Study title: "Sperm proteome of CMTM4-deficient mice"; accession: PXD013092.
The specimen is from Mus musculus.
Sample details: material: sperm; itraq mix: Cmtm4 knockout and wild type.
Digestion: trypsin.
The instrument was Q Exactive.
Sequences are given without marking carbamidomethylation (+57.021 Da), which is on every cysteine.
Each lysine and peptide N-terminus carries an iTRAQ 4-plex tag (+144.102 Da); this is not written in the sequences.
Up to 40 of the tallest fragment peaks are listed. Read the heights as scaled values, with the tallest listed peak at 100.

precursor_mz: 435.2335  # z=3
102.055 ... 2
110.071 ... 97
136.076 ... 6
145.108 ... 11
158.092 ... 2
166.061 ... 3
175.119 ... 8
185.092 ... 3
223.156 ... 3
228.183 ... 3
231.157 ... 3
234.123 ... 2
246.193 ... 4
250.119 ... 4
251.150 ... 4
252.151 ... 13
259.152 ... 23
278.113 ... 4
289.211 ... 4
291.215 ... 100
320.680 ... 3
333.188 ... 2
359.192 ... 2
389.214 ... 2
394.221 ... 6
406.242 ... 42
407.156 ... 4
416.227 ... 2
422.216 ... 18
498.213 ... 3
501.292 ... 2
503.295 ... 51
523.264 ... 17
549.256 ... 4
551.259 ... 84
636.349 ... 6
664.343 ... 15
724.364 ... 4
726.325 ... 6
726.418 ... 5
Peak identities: 291.22 = y1 +K, 406.24 = y2 +D, 503.30 = y3 +P, 252.15 = y3^2, 320.68 = y4^2 +H, 259.15 = b1 +N, 422.22 = b2 +Y, 551.26 = b3 +E, 664.34 = b4 +L, 389.21 = y2-NH3, 231.16 = a1, 394.22 = a2, 523.26 = a3, 636.35 = a4, 223.16 = int LH-CO, 251.15 = int LH, 102.06 = imm E, 110.07 = imm H, 136.08 = imm Y, 145.11 = intact tag
Best hit: NYELHPDK
Confidence in the match: high, 99%
Mods: only the fixed ones; Precursor mass error: -1.9 ppm; Explained intensity: 88%; Cleavages seen: 7 of 7; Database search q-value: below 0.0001; Measured neutral mass: 1302.679 Da; Residues whose order the peaks leave open: none